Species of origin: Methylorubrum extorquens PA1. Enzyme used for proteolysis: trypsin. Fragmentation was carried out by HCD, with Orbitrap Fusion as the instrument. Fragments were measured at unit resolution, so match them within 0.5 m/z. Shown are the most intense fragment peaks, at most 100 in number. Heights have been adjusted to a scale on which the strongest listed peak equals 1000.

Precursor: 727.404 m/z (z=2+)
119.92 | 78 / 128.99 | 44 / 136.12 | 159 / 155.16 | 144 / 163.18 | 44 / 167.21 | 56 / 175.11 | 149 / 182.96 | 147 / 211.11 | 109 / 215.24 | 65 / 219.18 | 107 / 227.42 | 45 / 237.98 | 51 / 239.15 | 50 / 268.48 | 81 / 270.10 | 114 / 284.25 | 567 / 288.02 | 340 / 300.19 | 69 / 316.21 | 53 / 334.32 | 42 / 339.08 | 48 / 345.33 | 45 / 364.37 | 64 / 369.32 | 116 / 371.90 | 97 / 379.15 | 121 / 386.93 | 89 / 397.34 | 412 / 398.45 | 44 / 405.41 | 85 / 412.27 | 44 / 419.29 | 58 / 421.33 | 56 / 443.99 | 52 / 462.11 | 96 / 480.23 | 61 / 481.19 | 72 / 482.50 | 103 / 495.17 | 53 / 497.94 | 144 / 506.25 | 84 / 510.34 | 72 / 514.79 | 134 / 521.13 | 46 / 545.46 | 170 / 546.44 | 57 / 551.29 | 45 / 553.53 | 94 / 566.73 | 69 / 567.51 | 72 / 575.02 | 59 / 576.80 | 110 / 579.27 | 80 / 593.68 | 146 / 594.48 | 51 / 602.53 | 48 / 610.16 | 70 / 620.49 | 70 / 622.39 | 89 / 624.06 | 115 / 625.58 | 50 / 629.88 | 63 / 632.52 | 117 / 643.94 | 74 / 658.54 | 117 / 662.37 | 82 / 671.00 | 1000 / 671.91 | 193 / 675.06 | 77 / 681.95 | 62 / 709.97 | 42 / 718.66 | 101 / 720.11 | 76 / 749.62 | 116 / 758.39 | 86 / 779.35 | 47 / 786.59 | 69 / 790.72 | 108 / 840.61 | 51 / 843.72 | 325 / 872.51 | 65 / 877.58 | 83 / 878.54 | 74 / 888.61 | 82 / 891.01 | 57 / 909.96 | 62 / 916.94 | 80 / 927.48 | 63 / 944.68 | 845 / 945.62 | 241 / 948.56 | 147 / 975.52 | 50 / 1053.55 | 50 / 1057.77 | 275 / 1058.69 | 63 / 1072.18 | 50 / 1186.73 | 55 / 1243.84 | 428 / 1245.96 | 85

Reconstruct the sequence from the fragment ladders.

The precursor at m/z 727.404, charge 2+, has a neutral mass of 1452.793 Da.

The y series is read from the C-terminus and starts from water plus a proton (19.018):
y1 175.11: +156.09 = R
y ion 545.46: +370.35 = an unread stretch
y ion 658.54: +113.08 = L/I
y ion 786.59: +128.05 = K/Q
y ion 843.72: +57.13 = G
y ion 944.68: +100.96 = T
y ion 1057.77: +113.09 = L/I
y ion 1186.73: +128.96 = E
y ion 1243.84: +57.11 = G
How far from the last y ion to MH+? 209.96 = a mass that would fit L/I + P

In the b series, reading runs from the N-terminus and begins at a proton (1.007):
b ion 397.34: +396.33 = an unread stretch
b ion 510.34: +113.00 = L/I

Together the steps give [209.96 Da]GELTG(K/Q)L[370.35 Da]R, with each open stretch written as its mass. L stands for leucine or isoleucine, which have the same mass.

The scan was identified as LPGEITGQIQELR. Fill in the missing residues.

209.96: LP, 210.137 by calculation
370.35: QEL, 370.185 by calculation
Calculated mass 1452.794 Da; observed 1452.793 Da.

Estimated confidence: high
Peak identities:
y1	175.11
a4	369.32
b4	397.34
b4 M+1	398.45
a5	482.50
b5	510.34
y4	545.46
y4 M+1	546.44
y11^2+	622.39
y5	658.54
y12^2+	671.00
prec-H2O^2+	718.66
y6	786.59
y7	843.72
y8	944.68
y8 M+1	945.62
y9	1057.77
y9 M+1	1058.69
y10	1186.73
y11	1243.84